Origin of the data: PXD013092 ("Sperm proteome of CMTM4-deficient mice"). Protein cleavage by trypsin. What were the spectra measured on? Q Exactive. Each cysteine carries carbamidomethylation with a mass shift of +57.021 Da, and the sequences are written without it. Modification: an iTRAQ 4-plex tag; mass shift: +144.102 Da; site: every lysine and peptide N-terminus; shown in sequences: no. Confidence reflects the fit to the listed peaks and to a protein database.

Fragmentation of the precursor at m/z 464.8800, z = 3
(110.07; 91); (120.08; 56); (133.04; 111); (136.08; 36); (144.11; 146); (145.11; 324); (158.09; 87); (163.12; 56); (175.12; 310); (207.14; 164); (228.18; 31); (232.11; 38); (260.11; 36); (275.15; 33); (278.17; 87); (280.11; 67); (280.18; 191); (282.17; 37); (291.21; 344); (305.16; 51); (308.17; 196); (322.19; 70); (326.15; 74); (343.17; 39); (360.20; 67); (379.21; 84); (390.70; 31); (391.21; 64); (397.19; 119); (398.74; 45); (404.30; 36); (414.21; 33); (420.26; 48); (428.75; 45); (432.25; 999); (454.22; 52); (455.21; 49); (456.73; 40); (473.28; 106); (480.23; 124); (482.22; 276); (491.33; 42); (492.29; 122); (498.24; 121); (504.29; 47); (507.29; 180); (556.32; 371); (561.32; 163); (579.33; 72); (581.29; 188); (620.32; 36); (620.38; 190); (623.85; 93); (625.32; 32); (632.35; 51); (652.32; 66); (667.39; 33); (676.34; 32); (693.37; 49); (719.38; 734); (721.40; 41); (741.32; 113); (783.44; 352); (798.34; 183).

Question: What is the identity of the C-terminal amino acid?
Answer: Residue: arginine (R).

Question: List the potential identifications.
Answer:
* HDTPGCVCFR, almost certain, 99%

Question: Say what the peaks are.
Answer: {"y1": 175.12, "y2": 322.19, "y3": 482.22, "y4": 581.29, "y5": 741.32, "y6": 798.34, "b1": 282.17, "b2": 397.19, "b3": 498.24, "b5": 652.32, "y1-NH3": 158.09, "y2-NH3": 305.16, "b3-H2O": 480.23, "H immonium": 110.07, "F immonium": 120.08, "C(cam) immonium": 133.04, "tag ion": 145.11}

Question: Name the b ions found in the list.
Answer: b1, b2, b3 and b5.

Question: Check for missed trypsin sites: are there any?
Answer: There are none.

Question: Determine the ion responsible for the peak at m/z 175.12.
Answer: The ion observed at m/z 175.12 is y1. It represents the last residue (R), charge 1+.

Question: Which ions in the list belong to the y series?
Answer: y1, y2, y3, y4, y5 and y6.